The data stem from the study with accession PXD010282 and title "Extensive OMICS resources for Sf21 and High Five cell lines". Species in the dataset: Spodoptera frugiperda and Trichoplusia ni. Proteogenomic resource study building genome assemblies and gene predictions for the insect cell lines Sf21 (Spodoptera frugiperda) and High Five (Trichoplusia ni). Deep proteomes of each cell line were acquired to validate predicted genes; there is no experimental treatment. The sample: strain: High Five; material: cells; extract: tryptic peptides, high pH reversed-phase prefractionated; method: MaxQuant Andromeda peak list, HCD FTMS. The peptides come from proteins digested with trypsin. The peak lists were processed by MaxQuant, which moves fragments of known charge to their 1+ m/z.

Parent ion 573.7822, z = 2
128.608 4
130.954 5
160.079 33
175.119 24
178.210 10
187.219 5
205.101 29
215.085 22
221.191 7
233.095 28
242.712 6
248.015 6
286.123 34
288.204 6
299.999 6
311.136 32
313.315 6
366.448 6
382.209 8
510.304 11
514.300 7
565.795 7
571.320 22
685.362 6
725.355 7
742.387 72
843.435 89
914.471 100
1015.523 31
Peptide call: MTATGNGPELR
Estimated probability: 99%
Alternative assignments: nothing close
Elemental formula: C46H79N15O17S | Monoisotopic mass: 1145.5499 Da | Error: -0.1 ppm | Cleavages seen: 9 of 10 | Precursor neutral mass: 1145.550 Da | Residues the ladder does not order: P8-E9
Ions assigned:
  175.119 y1
  205.101 a2
  215.085 b2-H2O
  233.095 b2
  286.123 b3-H2O
  288.204 y2
  514.300 y4
  571.320 y5
  685.362 y6
  725.355 y7-NH3
  742.387 y7
  843.435 y8
  914.471 y9
  1015.523 y10